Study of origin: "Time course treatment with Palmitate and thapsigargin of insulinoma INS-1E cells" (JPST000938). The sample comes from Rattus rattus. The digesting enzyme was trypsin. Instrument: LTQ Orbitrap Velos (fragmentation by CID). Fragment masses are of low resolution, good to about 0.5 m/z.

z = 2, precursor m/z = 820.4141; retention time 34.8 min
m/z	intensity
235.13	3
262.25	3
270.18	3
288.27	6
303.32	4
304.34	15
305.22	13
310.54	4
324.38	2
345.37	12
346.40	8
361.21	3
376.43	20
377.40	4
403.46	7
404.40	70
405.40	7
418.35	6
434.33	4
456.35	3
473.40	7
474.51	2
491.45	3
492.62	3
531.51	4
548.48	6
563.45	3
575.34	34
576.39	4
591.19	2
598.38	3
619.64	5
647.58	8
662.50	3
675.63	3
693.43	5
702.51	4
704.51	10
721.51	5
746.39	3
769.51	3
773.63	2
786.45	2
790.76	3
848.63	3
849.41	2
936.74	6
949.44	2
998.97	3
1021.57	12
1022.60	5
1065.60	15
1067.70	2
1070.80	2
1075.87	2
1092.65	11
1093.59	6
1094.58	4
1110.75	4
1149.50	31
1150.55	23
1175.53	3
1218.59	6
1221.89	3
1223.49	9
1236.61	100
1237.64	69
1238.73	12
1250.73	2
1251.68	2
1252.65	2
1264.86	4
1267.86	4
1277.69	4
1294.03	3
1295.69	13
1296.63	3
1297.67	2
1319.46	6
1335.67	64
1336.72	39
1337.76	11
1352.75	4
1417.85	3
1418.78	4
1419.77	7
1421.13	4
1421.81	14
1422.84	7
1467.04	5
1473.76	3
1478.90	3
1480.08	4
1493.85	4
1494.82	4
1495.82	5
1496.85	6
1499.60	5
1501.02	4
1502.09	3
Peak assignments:
288.27  y2 +IR
345.37  y3 +G
575.34  y5 +TE
704.51  y6 +E
434.33  y7++ +Y
1021.57  y9 +D(-h2o)G
1092.65  y10 +A
1149.50  y11 +G
1236.61  y12 +S
404.40  b1 +(itraq8)-V
491.45  b2 +S
548.48  b3 +G
773.63  b6 +AD(-h2o)G
1065.60  b8 +YE
1295.69  b10 +TE
1352.75  b11 +G
456.35  y4-H2O
1218.59  y12-H2O
473.40  b2-H2O
1277.69  b10-H2O
376.43  a1
405.40  b1 isotope
474.51  b2-H2O isotope
576.39  y5 isotope
1022.60  y9 isotope
1093.59  y10 isotope
1150.55  y11 isotope
1237.64  y12 isotope
1296.63  b10 isotope
Peptide call: (itraq8)-VSGAD(-h2o)GYETEGIR
Confidence: 0.85
Calculated mass: 1638.8156 Da; Precursor mass error: -1.2 ppm; Intensity explained: 54%; Bond coverage: 9 of 12; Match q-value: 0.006; Precursor neutral mass: 1638.814 Da; Residues the ladder does not order: D5-G6, T9-E10, I12-R13